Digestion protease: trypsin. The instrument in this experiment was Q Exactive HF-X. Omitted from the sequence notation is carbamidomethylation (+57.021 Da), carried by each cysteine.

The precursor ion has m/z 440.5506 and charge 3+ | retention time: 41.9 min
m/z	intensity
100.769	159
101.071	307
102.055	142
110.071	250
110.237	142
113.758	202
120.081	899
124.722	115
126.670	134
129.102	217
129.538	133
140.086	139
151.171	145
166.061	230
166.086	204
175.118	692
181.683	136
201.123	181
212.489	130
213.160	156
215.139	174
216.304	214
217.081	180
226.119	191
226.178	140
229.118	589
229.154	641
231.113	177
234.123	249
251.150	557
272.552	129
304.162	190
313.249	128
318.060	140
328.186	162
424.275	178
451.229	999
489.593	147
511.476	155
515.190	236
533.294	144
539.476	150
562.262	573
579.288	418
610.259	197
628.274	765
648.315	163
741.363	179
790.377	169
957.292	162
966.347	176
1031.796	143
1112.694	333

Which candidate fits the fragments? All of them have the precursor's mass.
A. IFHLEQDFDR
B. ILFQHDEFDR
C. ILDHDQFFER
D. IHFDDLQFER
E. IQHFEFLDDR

IHFDDLQFER (D).

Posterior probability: 0.99
Fragment matches: 451.23 (y3) | 120.08 (imm(F)) | 628.27 (b5) | 175.12 (y1) | 229.12 (int DL) | 562.26 (y4-NH3) | 251.15 (b2) | 579.29 (y4) | 101.07 (imm(Q)) | 110.07 (imm(H)) | 515.19 (int HFDD) | 610.26 (b5-H2O) | 226.12 (y3²⁺) | 304.16 (y2) | 201.12 (int DL-CO) | 741.36 (b6) | 790.38 (y6-NH3) | 102.06 (imm(E))